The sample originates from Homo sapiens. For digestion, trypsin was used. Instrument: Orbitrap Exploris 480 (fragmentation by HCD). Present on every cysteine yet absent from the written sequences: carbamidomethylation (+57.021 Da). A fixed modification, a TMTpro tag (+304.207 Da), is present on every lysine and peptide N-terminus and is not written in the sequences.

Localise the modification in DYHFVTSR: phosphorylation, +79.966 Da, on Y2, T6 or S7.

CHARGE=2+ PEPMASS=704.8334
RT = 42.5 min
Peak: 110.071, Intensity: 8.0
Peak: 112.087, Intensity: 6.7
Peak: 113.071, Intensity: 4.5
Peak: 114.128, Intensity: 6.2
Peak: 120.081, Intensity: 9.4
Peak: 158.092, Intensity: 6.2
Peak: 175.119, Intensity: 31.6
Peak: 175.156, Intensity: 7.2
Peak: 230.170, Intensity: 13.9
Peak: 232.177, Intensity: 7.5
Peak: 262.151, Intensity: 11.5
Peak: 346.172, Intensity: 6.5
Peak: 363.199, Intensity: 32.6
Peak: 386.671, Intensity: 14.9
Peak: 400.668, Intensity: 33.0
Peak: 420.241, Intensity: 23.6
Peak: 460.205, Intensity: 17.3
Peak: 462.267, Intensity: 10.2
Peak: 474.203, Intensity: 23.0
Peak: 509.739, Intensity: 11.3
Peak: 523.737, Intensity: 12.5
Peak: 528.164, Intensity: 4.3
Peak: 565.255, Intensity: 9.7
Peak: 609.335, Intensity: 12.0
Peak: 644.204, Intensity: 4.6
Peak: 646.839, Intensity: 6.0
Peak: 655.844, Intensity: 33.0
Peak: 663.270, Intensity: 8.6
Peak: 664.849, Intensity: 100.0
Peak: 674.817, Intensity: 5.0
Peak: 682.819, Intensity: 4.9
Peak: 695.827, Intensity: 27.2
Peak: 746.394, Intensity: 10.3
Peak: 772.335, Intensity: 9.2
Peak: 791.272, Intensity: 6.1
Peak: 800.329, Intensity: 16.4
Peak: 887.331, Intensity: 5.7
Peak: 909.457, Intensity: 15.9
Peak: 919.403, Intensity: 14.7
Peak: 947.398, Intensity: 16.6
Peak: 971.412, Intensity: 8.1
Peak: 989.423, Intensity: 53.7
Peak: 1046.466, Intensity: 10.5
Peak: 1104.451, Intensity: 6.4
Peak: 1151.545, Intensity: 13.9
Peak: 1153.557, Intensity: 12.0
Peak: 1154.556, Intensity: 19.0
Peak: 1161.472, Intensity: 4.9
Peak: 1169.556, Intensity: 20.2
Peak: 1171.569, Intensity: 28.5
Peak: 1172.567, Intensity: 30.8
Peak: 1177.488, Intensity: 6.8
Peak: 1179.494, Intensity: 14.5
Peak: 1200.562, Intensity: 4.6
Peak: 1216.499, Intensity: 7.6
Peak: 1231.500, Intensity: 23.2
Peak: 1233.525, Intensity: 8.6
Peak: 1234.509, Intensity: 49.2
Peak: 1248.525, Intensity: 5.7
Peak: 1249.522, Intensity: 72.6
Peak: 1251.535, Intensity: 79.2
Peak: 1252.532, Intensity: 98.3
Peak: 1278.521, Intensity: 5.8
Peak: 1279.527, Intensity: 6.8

Site = Y2; peptide = DY[+79.9663]HFVTSR. y3 at 363.199, b4 2+ at 474.203 and b4 at 947.398 can be explained by Y2 but not by T6. y3 at 363.199, b4 2+ at 474.203 and b4 at 947.398: consistent with Y2, not with S7.

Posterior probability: 0.99
Fragment matches:
* 110.07 = Imm-H
* 112.09 = Imm-R-NH3
* 120.08 = Imm-F
* 158.09 = y1-NH3
* 175.12 = y1
* 262.15 = y2
* 346.17 = y3-NH3
* 363.20 = y3
* 420.24 = b1
* 462.27 = y4
* 474.20 = b4 2+
* 523.74 = b5 2+
* 528.16 = internal Y[+79.9663]HF
* 565.26 = b6-H2O 2+
* 609.34 = y5
* 655.84 = p-H3PO4 2+
* 663.27 = b2
* 695.83 = p-H2O 2+
* 746.39 = y6
* 772.34 = a3
* 800.33 = b3
* 919.40 = a4
* 947.40 = b4
* 971.41 = y7-H2O
* 989.42 = y7
* 1046.47 = b5